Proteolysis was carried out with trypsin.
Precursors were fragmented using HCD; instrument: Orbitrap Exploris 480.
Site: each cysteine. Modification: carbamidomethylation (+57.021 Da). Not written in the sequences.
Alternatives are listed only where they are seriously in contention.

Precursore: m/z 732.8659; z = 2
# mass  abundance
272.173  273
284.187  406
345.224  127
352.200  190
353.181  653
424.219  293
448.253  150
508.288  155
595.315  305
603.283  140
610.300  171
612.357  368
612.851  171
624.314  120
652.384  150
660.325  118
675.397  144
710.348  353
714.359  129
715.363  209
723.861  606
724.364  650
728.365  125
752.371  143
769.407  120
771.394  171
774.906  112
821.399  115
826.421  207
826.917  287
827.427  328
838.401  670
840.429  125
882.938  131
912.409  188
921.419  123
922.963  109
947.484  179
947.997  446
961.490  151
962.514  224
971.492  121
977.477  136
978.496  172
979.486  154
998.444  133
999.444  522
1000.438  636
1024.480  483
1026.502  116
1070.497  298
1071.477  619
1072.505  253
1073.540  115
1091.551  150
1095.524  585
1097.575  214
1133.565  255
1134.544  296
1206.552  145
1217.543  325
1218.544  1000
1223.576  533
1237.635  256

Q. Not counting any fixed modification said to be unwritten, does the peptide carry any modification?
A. Modifications to report: none.

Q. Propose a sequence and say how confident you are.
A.
1. QIQAWQDFATTR (very strong, 99%)

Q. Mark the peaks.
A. 838.401 [y7] | 353.181 [b3-NH3] | 724.364 [precursor-NH3++] | 1000.438 [b8-NH3] | 1071.477 [b9-NH3] | 723.861 [precursor-H2O++] | 1095.524 [y9] | 1223.576 [y10] | 1024.480 [y8] | 710.348 [y6] | 595.315 [y5] | 1070.497 [b9-H2O] | 424.219 [b4-NH3] | 352.200 [b3-H2O] | 610.300 [b5-NH3] | 448.253 [y4] | 1206.552 [y10-NH3] | 603.283 [y10-H2O++] | 660.325 [y11-NH3++]